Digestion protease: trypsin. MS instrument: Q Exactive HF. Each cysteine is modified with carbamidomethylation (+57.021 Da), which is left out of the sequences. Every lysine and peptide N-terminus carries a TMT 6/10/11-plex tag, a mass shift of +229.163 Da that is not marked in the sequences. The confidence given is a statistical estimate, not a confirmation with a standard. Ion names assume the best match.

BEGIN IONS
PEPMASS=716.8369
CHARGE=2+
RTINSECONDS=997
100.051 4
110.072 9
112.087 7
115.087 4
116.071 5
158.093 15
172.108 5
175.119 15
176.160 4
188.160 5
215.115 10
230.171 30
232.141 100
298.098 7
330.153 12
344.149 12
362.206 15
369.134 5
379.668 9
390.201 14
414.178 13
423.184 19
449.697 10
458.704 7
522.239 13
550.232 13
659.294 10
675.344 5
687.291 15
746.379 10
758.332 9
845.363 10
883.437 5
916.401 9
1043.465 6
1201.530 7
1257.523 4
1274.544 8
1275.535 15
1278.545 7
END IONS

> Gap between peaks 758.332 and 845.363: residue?
A difference of 87.031 is observed; it matches serine (S), residue mass 87.032.

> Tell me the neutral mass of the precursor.
1431.659 Da = 2 × (m/z − 1.00728).

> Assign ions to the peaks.
| m/z | ion |
|---|---|
| 110.072 | imm. H |
| 112.087 | imm. R-NH3 |
| 158.093 | y1-NH3 |
| 175.119 | y1 |
| 215.115 | y2-NH3 |
| 230.171 | whole tag |
| 232.141 | y2 |
| 298.098 | internal CH |
| 362.206 | a1 |
| 369.134 | internal CHA |
| 390.201 | b1 |
| 414.178 | b5-H2O(2+) |
| 423.184 | b5(2+) |
| 449.697 | b6-H2O(2+) |
| 458.704 | b6(2+) |
| 522.239 | y10(2+) |
| 550.232 | b2 |
| 659.294 | a3 |
| 675.344 | y7 |
| 687.291 | b3 |
| 746.379 | y8 |
| 758.332 | b4 |
| 845.363 | b5 |
| 883.437 | y9 |
| 916.401 | b6 |
| 1043.465 | y10 |
| 1201.530 | b9 |

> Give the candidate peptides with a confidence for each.
CCHASAVADGR
Reliability: 99%